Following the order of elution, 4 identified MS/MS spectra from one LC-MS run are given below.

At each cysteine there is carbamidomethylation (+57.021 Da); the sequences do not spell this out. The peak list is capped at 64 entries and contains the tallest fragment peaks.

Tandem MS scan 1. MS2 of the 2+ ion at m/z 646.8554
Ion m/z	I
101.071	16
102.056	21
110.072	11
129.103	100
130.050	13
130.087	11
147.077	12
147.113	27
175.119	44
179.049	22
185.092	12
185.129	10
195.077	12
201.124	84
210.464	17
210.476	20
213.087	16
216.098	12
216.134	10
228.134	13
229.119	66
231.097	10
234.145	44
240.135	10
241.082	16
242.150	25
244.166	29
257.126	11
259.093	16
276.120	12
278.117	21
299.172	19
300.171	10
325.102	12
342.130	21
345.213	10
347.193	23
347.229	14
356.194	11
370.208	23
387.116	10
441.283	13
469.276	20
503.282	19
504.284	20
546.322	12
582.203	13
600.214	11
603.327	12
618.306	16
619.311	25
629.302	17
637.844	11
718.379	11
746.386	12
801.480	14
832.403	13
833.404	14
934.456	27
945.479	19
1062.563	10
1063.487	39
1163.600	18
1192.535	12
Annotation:
* 147.113 = y1
* 234.145 = y2
* 347.229 = y3
* 546.322 = y5
* 801.480 = y8
* 1062.563 = y10
* 1163.600 = y11
* 746.386 = b7
* 945.479 = b9
* 129.103 = y1-H2O
* 130.087 = y1-NH3
* 216.134 = y2-H2O
* 637.844 = precursor-NH3++
* 101.071 = imm. Q
Proposed peptide: KTCTAAIQAISK with an M+1 precursor
Posterior probability: 99%
PTMs: only the fixed ones | Share of listed intensity explained: 25% | Backbone bonds with an ion: 7 of 11

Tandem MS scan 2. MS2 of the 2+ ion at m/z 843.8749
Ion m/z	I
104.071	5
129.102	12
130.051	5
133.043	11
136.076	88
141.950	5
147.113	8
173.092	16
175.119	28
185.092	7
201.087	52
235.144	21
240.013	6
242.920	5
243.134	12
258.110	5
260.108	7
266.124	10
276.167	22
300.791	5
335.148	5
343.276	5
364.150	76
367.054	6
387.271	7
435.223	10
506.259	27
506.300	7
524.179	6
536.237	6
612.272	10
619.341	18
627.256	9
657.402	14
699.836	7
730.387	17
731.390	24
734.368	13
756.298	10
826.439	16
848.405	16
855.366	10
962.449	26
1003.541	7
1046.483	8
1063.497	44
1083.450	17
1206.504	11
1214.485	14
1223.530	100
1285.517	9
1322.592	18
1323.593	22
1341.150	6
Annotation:
* 175.119 = y1
* 276.167 = y2
* 506.259 = y4
* 619.341 = y5
* 734.368 = y6
* 848.405 = y7
* 962.449 = y8
* 1063.497 = y9
* 1223.530 = y10
* 612.272 = y10++
* 1322.592 = y11
* 201.087 = b2
* 364.150 = b3
* 1046.483 = y9-NH3
* 1206.504 = y10-NH3
* 173.092 = a2
* 260.108 = internal VC
* 133.043 = imm. C(cam)
* 136.076 = imm. Y
* 1323.593 = y11 13C
Proposed peptide: AEYVCTNNDITETR with an M+1 precursor
Posterior probability: 99%
PTMs: only the fixed ones | Share of listed intensity explained: 66% | Backbone bonds with an ion: 11 of 13

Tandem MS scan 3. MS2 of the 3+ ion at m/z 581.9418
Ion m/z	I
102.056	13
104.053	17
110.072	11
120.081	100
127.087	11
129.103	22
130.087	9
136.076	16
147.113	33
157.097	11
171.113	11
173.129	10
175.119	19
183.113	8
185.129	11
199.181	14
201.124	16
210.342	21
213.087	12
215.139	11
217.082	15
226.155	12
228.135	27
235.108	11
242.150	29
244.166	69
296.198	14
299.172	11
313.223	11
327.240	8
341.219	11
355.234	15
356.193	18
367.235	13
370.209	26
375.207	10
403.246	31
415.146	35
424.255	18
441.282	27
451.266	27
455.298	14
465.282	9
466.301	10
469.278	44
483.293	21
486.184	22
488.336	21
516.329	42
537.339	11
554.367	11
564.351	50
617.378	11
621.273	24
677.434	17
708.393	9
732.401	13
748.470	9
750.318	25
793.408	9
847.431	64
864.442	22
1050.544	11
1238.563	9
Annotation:
* 147.113 = y1
* 244.166 = y2
* 375.207 = y3
* 621.273 = y5
* 750.318 = y6
* 403.246 = b3
* 516.329 = b4
* 617.378 = b5
* 732.401 = b6
* 847.431 = b7
* 1238.563 = b10
* 129.103 = y1-H2O
* 130.087 = y1-NH3
* 226.155 = y2-H2O
* 488.336 = a4
* 102.056 = imm. E
* 104.053 = imm. M
* 120.081 = imm. F
Proposed peptide: RVFITDN(+0.98)FEDMMPK
Posterior probability: 99%
PTMs: deamidation on N7 | Share of listed intensity explained: 41% | Backbone bonds with an ion: 11 of 13

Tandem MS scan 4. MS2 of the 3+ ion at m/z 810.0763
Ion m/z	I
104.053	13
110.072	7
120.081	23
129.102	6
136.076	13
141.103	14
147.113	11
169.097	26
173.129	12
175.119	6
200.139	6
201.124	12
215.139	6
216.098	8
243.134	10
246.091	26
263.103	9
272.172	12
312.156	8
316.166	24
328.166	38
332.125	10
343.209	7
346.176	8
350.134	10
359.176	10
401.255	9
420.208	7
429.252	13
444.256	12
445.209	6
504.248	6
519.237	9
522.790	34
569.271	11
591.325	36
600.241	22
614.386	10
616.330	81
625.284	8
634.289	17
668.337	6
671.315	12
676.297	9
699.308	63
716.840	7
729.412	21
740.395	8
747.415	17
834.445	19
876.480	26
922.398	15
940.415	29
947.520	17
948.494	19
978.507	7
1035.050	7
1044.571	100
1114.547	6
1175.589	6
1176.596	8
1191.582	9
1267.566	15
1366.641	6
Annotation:
* 175.119 = y1
* 272.172 = y2
* 343.209 = y3
* 444.256 = y4
* 591.325 = y5
* 747.415 = y7
* 834.445 = y8
* 948.494 = y9
* 263.103 = b2
* 350.134 = b3
* 332.125 = b3-H2O
* 445.209 = b4-H2O
* 1114.547 = b11-H2O
* 120.081 = imm. F
* 136.076 = imm. Y
Proposed peptide: FDSILTNIGNGYNANSGVFTAPR
Posterior probability: 90%
PTMs: none | Share of listed intensity explained: 20% | Backbone bonds with an ion: 10 of 22

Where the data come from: Digestion was done with trypsin. The measurements were made on Q Exactive HF.